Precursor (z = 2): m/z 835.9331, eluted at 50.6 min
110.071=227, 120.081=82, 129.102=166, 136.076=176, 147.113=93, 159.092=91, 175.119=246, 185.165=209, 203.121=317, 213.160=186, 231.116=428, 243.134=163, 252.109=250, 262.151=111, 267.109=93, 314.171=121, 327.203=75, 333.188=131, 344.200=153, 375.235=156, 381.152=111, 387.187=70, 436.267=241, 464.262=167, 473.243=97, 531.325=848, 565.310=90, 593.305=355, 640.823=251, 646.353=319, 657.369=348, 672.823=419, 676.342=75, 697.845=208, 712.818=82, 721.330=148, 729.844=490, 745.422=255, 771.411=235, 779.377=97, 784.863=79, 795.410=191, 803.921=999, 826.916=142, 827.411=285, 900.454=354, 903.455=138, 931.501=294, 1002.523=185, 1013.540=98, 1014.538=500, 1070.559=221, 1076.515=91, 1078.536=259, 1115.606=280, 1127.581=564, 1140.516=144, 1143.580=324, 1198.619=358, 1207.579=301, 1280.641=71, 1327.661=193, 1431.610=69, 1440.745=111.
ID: MVLEAGGIENPNIGTR 0.99
Modifications: none
Chemical formula: C70H119N21O24S
Calculated monoisotopic mass: 1669.8458 Da
Mass error: +3.5 ppm
Matched intensity: 31%
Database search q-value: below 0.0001
Protein match: Fumarate reductase-like flavoprotein (SMUL_3018, A0AA86E3W5)
Protein positions: 231-246
Taxon: Sulfurospirillum multivorans
Precursor neutral mass: 1669.852 Da
Peak annotations: 175.119: y(1); 203.121: a(2); 231.116: b(2); 314.171: internal-LEA; 333.188: y(3); 344.200: b(3); 473.243: b(4); 657.369: y(6); 771.411: b(8); 827.411: prec-NH3^2+; 900.454: b(9); 1013.540: y(9); 1070.559: y(10); 1127.581: y(11); 1198.619: y(12); 1207.579: b(12)-H2O; 1327.661: y(13); 1440.745: y(14)
Apparently also in the isolation window: LVNHEM[Oxidation]WVDGVLSR [z=2] - 213.160: b(2); 262.151: y(2); 327.203: b(3); 375.235: y(3); 464.262: b(4); 531.325: y(5); 593.305: b(5); 646.353: y(6); 745.422: y(7); 931.501: y(8); 1078.536: y(9); 1140.516: b(9)

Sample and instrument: The study's record names Sulfurospirillum multivorans and Sulfurospirillum cavolei NBRC 109482. Recorded for this sample: material: cells; extract: crude extract, short SDS gel cleanup. Proteolysis: trypsin. Fragmentation was carried out by HCD, with Orbitrap Fusion as the instrument.